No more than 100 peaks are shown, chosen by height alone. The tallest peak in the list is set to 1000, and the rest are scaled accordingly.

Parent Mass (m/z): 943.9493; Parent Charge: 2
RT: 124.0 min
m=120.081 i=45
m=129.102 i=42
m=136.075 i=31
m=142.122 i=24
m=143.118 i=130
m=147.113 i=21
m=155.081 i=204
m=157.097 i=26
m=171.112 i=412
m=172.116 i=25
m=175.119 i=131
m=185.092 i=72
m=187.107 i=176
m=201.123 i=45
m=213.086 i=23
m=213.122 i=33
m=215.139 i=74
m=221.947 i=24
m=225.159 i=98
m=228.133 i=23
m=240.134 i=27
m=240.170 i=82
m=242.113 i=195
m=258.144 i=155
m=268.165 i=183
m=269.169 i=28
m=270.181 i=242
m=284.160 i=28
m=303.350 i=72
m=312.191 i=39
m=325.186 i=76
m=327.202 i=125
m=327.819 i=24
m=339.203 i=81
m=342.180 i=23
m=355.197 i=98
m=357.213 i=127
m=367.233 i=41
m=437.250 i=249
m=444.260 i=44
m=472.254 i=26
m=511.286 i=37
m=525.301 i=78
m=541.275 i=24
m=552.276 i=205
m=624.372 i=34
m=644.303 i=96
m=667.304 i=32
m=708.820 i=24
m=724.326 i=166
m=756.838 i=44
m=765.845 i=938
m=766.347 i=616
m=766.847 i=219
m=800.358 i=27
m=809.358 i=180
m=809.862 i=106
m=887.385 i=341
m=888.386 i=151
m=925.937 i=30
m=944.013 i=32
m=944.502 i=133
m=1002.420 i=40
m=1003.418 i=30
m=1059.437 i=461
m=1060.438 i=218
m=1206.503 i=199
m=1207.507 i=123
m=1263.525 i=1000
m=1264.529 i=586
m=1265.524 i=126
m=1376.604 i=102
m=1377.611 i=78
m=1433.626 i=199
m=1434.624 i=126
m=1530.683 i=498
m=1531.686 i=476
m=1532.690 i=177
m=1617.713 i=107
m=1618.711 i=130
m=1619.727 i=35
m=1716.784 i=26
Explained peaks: [(175.119, "y1+ +R"), (437.250, "y3+ +YV"), (552.276, "y4+ +D"), (667.304, "y5+ +D"), (724.326, "y6+ +G"), (887.385, "y7+ +Y"), (1002.420, "y8+ +D"), (1059.437, "y9+ +G"), (1206.503, "y10+ +F"), (1263.525, "y11+ +G"), (1376.604, "y12+ +I"), (1433.626, "y13+ +G"), (1530.683, "y14+ +P"), (765.845, "y14++"), (1617.713, "y15+ +S"), (809.358, "y15++"), (1716.784, "y16+ +V"), (171.112, "b2+ +VA"), (270.181, "b3+ +V"), (357.213, "b4+ +S"), (511.286, "b6+ +PG"), (624.372, "b7+ +I"), (756.838, "y14-H2O++"), (800.358, "y15-H2O++"), (339.203, "b4-H2O+"), (143.118, "a2+"), (155.081, "int(PG)"), (157.097, "int(SP-CO)"), (185.092, "int(SP)"), (187.107, "int(VS)"), (228.133, "int(GIG)"), (240.134, "int(AVS-H2O)"), (242.113, "int(SPG)"), (258.144, "int(AVS)"), (268.165, "int(PGI)"), (284.160, "int(VSP)"), (325.186, "int(PGIG)"), (355.197, "int(AVSP)"), (472.254, "int(PGIGF)"), (120.081, "F immonium"), (136.075, "Y immonium"), (172.116, "b2+ isotope"), (269.169, "int(PGI) isotope"), (766.347, "y14++ isotope"), (766.847, "y14++ 2nd isotope"), (809.862, "y15++ isotope"), (888.386, "y7+ isotope"), (1003.418, "y8+ isotope"), (1060.438, "y9+ isotope"), (1207.507, "y10+ isotope"), (1264.529, "y11+ isotope"), (1265.524, "y11+ 2nd isotope"), (1377.611, "y12+ isotope"), (1434.624, "y13+ isotope"), (1531.686, "y14+ isotope"), (1532.690, "y14+ 2nd isotope"), (1618.711, "y15+ isotope"), (1619.727, "y15+ 2nd isotope")]
Top candidate: VAVSPGIGFGDYGDDYVR
Probability correct: 99%
Runners-up: n/a
Chemical formula: C85H123N21O28; Monoisotopic mass: 1885.8846 Da; Precursor error: -0.3 ppm; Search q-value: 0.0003; Residues whose order the peaks leave open: V1-A2, Y16-V17

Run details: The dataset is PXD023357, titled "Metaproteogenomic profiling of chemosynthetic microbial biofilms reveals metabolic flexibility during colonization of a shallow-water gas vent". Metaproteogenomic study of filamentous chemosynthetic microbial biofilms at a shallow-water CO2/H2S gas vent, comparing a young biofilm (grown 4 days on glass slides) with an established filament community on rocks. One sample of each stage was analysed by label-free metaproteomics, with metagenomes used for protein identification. Protease: trypsin.